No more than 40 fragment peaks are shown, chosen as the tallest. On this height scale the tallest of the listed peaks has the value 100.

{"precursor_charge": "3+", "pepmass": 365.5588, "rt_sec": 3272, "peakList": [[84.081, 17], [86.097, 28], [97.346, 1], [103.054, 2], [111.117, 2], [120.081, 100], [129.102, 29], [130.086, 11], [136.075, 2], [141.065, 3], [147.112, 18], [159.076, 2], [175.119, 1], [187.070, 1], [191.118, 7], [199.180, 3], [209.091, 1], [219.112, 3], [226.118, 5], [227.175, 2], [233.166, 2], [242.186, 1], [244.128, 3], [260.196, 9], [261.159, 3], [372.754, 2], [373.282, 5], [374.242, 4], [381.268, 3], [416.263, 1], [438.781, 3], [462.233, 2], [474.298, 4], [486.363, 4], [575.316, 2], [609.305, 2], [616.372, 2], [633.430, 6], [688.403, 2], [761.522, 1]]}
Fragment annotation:
m/z 147.112: y1
m/z 260.196: y2
m/z 373.282: y3
m/z 486.363: y4
m/z 633.430: y5
m/z 761.522: y6
m/z 381.268: y6++
m/z 438.781: y7++
m/z 474.298: y8++
m/z 219.112: b2
m/z 462.233: b4
m/z 609.305: b5
m/z 129.102: y1-H2O
m/z 130.086: y1-NH3
m/z 242.186: y2-H2O
m/z 372.754: y6-NH3++
m/z 191.118: a2
m/z 159.076: AD-CO internal
m/z 187.070: AD internal
m/z 199.180: LL-CO internal
m/z 227.175: LL internal
m/z 233.166: FL-CO internal
m/z 244.128: DK internal
m/z 261.159: FL internal
m/z 374.242: FLL internal
m/z 84.081: immonium K-NH3
m/z 86.097: immonium L/I
m/z 120.081: immonium F
Sequences that fit:
1. FADKFLLLK	secure
Mods: none
Formula: C55H87N11O12
Calculated mass: 1093.6536 Da
Mass error: +0.9 ppm
Share of listed intensity explained: 92%
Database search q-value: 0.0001
Observed mass: 1093.655 Da
Residues whose order the peaks leave open: none

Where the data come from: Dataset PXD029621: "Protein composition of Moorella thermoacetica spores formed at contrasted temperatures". Species sampled: Moorella thermoacetica ATCC 39073. Digestion: trypsin. Measured on Exactive Plus (HCD).